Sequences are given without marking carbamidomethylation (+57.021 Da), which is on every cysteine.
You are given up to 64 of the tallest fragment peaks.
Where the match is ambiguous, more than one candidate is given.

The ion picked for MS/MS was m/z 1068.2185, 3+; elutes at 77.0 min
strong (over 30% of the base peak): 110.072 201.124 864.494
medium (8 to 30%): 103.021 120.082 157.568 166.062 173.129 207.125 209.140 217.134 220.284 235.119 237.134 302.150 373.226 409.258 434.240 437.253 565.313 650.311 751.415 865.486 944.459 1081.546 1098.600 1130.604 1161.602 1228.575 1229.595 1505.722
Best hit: TVVHGGSLIPHPFGVSLFEGQVFFTDWTK (90%)
Modifications: none
Explained intensity: 74%
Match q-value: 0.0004
Protein match: Low-density lipoprotein receptor-related protein 2 (LRP2, P98164)
Residues: 593-621
Species: Homo sapiens
Interpreted peaks:
110.072 immonium H
864.494 b9
201.124 b2
751.415 b8
173.129 a2
1228.575 y10
209.140 internal VH-CO
434.240 y3
409.258 a4
437.253 b4
650.311 y5
944.459 y7
120.082 immonium F
1098.600 b11
237.134 internal VH
235.119 internal PH
302.150 internal PFG
207.125 internal PH-CO

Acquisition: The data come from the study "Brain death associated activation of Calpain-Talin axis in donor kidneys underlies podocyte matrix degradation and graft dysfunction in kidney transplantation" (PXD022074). The biological material was derived from Homo sapiens. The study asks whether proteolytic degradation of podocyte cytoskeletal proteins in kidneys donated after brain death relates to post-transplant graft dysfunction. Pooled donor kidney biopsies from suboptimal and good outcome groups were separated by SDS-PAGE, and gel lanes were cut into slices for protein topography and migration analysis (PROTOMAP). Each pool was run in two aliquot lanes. Recorded for this sample: run type: fraction series; material: kidney cortex biopsy, pooled; fraction: gel slice 01. Proteins were subjected to digestion with trypsin. Measured on Q Exactive HF.